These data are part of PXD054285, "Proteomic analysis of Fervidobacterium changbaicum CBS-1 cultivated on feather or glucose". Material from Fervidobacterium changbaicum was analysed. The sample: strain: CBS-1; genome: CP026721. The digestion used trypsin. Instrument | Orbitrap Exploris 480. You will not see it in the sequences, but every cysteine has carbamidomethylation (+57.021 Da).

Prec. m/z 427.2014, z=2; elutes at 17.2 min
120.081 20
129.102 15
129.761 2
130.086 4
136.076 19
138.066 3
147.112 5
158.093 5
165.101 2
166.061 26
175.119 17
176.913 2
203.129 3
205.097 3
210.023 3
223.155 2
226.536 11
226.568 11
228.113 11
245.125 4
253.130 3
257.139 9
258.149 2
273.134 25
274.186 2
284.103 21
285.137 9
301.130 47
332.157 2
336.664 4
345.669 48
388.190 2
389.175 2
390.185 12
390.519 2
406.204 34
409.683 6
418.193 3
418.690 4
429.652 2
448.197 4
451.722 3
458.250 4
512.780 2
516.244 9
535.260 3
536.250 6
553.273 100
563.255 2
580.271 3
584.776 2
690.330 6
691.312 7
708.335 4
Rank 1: YHFGSSR
Certainty: 0.95
Chemical formula: C38H52N12O11; Monoisotopic mass: 852.3879 Da; Share of listed intensity explained: 67%; Protein: Adenosyl-chloride synthase (CBS1_01170, A0ABX5QPW5); Taxon: Fervidobacterium changbaicum
Fragment assignments:
120.08	immonium F
136.08	immonium Y
158.09	y1-NH3
175.12	y1
205.10	int. FG
245.13	y2-NH3
257.14	int. HF-CO
273.13	a2
285.14	int. HF
301.13	b2
332.16	y3-NH3
336.66	y6-H2O(2+)
345.67	y6(2+)
388.19	y4-H2O
389.18	y4-NH3
406.20	y4
418.19	precursor-H2O(2+)
418.69	precursor-NH3(2+)
448.20	b3
535.26	y5-H2O
536.25	y5-NH3
553.27	y5
690.33	y6